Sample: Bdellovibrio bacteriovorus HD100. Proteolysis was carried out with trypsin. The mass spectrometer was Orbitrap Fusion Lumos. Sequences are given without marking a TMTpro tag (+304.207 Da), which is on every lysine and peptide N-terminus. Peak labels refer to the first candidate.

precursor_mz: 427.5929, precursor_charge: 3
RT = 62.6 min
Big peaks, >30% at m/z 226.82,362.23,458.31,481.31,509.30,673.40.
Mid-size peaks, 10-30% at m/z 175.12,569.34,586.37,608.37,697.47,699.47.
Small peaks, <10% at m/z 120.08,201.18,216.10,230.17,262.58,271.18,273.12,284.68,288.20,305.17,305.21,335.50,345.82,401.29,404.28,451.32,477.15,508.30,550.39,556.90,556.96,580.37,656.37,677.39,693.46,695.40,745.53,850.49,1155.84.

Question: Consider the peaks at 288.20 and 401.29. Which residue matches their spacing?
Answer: Difference 113.09, in line with leucine or isoleucine (L/I) (residue mass 113.08).

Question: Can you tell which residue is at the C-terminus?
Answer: R (arginine).

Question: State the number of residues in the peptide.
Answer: Its length is 9 residues.

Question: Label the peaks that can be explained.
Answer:
ion	m/z
y1 +R	175.12
y2 +I	288.20
y3 +I	401.29
y4 +G	458.31
y5 +Q	586.37
y6 +S	673.40
b1 +G	362.23
b2 +F	509.30
b3 +V	608.37
b4 +S	695.40
y2-NH3	271.18
y5-NH3	569.34
y6-NH3	656.37
b4-H2O	677.39
a2	481.31
a3	580.37
internal SQ	216.10
internal SQG	273.12
imm F	120.08
whole tag	305.21

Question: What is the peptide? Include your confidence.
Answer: GFVSQGIIR (confidence 0.99)

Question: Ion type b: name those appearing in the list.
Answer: b1, b2, b3 and b4.

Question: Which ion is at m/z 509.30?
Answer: m/z: 509.30 | Ion: b2 | Description: the first 2 residues (GF), charge 1+